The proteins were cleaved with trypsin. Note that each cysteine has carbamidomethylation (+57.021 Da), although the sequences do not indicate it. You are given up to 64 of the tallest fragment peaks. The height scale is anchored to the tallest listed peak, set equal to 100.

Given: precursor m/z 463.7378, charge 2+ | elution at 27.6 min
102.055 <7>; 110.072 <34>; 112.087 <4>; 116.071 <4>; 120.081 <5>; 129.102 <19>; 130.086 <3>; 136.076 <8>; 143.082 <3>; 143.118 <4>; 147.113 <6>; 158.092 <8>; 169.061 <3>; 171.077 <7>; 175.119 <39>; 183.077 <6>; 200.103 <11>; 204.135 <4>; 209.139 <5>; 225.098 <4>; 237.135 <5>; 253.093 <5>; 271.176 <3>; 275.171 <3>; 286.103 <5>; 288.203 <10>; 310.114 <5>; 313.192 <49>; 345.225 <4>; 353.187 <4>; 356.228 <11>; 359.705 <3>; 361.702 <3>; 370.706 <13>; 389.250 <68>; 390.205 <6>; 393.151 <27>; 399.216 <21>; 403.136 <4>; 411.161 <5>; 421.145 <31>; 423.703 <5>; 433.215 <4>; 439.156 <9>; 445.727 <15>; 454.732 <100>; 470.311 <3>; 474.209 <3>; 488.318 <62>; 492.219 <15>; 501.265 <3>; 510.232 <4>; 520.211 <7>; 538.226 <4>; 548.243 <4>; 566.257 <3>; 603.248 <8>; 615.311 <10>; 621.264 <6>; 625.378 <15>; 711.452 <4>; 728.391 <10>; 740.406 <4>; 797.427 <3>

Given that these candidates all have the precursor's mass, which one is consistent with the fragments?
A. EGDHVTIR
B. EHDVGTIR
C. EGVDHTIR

Option A. The matched b and y ions number 12 for A, 6 for B and 8 for C.

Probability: 0.99
Fragment matches: a1 102.055, imm H 110.072, imm R-NH3 112.087, y1-NH3 158.092, b2-H2O 169.061, y1 175.119, int. HV-CO 209.139, int. DH-CO 225.098, int. HV 237.135, int. DH 253.093, y2-NH3 271.176, y2 288.203, int. GDH 310.114, y5²⁺ 313.192, y6-H2O²⁺ 361.702, y6²⁺ 370.706, y3 389.250, y7²⁺ 399.216, a4 411.161, b4-H2O 421.145, b4 439.156, p-H2O²⁺ 454.732, y4-H2O 470.311, y4 488.318, a5 510.232, b5-H2O 520.211, b5 538.226, b6-H2O 621.264, y5 625.378, y6 740.406, y7 797.427